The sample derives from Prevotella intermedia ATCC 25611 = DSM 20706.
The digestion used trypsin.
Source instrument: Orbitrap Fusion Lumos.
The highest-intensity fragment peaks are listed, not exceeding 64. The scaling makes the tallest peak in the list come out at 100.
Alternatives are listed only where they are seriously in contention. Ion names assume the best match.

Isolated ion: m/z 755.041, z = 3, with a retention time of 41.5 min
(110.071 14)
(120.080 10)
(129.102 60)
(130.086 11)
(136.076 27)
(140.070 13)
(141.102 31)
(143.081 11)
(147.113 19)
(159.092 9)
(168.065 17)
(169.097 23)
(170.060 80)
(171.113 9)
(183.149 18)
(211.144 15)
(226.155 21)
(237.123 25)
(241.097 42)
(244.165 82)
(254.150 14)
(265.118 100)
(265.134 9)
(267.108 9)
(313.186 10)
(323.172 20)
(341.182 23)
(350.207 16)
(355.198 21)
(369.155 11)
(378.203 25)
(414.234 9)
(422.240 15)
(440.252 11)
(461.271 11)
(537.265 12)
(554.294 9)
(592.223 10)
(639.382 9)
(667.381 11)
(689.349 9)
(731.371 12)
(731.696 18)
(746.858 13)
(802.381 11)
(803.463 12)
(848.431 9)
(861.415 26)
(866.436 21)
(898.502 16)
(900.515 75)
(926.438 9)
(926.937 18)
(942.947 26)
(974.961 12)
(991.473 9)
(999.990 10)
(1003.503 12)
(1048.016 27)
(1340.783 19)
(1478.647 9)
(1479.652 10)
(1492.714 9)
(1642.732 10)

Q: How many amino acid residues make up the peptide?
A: 19 residues in total.

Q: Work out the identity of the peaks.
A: 147.113 (y1), 244.165 (y2), 866.436 (y7), 1003.503 (y8), 689.349 (y11^2), 1492.714 (y12), 746.858 (y12^2), 861.415 (y14^2), 942.947 (y15^2), 1048.016 (y17^2), 169.097 (b2), 129.102 (y1-18), 130.086 (y1-17), 226.155 (y2-18), 355.198 (y3-18), 848.431 (y7-18), 802.381 (y13-17^2), 141.102 (a2), 378.203 (int(IYT)), 110.071 (H immonium), 120.080 (F immonium), 136.076 (Y immonium)

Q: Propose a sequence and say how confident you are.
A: APPIYTQDFNLHHQEVEPK [99%]